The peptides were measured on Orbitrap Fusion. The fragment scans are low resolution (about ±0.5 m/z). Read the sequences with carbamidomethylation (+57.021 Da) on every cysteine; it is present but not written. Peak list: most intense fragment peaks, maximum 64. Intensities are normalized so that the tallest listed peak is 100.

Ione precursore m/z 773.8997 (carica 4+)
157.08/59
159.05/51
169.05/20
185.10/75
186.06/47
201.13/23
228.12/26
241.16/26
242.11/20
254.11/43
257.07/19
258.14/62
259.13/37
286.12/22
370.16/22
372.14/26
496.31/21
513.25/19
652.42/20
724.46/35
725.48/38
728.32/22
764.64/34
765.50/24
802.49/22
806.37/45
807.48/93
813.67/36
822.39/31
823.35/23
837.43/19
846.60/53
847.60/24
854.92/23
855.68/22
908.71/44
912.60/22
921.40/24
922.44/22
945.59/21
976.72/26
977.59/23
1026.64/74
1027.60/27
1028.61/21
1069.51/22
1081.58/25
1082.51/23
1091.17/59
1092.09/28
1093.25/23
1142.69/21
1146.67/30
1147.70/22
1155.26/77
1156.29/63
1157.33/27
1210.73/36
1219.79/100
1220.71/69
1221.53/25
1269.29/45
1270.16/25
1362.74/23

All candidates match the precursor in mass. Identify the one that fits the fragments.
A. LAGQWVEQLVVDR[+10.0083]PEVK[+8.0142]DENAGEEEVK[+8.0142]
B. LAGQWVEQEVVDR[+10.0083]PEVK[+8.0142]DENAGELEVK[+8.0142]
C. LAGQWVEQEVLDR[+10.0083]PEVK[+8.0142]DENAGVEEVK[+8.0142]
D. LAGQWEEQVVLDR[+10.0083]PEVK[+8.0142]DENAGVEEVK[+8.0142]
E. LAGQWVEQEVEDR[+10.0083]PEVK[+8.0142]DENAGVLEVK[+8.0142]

Answer: E, LAGQWVEQEVEDR[+10.0083]PEVK[+8.0142]DENAGVLEVK[+8.0142]. Series b and y, matched ions: 14 for A, 16 for B, 15 for C, 10 for D and 20 for E.

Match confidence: firm, 99%
Fragment assignments: 157.08 = a2; 159.05 = imm W; 185.10 = b2; 254.11 = y2; 370.16 = b4; 496.31 = y4; 652.42 = y6; 813.67 = y21+++; 837.43 = y8; 846.60 = y22+++; 854.92 = y15++; 908.71 = y23+++; 912.60 = y16++; 1026.64 = y18++; 1081.58 = y10; 1091.17 = y19++; 1155.26 = y20++; 1219.79 = y21++; 1269.29 = y22++